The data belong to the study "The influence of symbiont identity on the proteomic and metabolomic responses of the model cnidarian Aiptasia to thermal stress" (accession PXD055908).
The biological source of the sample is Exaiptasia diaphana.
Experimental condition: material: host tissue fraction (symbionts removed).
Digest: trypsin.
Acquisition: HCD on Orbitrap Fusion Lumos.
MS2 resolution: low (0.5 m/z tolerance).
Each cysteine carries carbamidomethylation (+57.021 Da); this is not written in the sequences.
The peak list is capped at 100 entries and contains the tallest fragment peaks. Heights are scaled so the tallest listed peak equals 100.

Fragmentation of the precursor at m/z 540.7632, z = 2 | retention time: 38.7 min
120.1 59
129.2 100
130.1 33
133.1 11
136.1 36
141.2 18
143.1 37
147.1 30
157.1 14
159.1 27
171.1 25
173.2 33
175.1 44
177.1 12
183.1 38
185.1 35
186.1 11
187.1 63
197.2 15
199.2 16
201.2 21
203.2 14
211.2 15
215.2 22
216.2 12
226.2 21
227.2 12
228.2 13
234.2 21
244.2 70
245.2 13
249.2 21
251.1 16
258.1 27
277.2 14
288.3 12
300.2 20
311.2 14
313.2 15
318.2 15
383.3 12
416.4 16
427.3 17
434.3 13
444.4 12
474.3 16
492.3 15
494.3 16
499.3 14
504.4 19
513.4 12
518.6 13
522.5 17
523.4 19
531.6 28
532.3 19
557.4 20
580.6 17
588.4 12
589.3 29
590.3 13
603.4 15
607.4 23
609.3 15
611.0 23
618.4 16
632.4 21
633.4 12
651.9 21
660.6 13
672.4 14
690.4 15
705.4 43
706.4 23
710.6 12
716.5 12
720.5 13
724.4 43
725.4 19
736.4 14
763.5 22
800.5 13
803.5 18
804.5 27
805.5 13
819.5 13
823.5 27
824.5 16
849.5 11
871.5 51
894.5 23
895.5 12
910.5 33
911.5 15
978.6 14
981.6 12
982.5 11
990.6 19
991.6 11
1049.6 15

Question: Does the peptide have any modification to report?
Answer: No reportable modification.

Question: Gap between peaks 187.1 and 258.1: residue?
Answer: The difference is 71.0, which corresponds to alanine (A), residue mass 71.0.

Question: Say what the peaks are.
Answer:
y1 +K 147.1
y2 +S 234.2
y4 +FI 494.3
y5 +D 609.3
y6 +D 724.4
y7 +V 823.5
y8 +A 894.5
b2 +AD 187.1
b3 +A 258.1
y1-H2O 129.2
a2 159.1
immonium F 120.1
y6 isotope 725.4
y7 isotope 824.5
y8 isotope 895.5

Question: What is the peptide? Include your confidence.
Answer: ADAVDDFISK
Confidence: firm

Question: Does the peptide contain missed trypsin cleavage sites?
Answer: Missed cleavages: none.

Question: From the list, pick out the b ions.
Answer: b2 and b3.